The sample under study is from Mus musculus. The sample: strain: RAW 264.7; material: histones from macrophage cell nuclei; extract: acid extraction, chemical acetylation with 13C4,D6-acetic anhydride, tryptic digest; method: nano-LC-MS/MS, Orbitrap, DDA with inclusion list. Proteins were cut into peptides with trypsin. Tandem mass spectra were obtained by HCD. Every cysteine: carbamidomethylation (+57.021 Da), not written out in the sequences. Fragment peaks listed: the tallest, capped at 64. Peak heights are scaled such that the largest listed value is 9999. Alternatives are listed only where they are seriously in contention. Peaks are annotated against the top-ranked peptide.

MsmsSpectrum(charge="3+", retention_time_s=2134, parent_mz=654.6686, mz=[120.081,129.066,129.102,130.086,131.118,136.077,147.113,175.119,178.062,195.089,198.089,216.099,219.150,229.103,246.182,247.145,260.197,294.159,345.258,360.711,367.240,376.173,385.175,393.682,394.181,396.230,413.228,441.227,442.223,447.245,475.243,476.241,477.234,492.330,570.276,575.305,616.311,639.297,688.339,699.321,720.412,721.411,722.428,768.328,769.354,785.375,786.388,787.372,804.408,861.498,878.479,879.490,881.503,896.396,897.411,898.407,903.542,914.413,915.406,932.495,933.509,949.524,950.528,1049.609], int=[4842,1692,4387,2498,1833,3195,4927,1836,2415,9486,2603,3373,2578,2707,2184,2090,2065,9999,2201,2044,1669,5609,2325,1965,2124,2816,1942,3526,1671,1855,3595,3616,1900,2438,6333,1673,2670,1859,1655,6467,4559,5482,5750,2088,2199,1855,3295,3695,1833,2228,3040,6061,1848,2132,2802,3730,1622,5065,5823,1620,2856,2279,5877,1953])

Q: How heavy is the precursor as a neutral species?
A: Subtract 1.00728 from the m/z and multiply the result by 3: 1960.984 Da.

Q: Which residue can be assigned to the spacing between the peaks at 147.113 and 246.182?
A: Between the peaks lies a gap of 99.069, matching valine (V), for which the residue mass is 99.068.

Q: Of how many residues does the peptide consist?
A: 18 residues long.

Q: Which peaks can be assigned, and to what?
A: 147.113 y1+ | 246.182 y2+ | 492.330 y4+ | 720.412 y6+ | 360.711 y6++ | 878.479 y8+ | 949.524 y9+ | 195.089 b2+ | 294.159 b3+ | 441.227 b4+ | 570.276 b5+ | 699.321 b6+ | 393.682 b7++ | 914.413 b8+ | 129.102 y1-H2O+ | 130.086 y1-NH3+ | 932.495 y9-NH3+ | 688.339 y13-NH3++ | 768.328 b7-H2O+ | 896.396 b8-H2O+ | 413.228 a4+ | 376.173 int PMF | 475.243 int PMFV | 120.081 imm. F

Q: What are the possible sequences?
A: GHVFEESQVAGTPMFVVK 0.99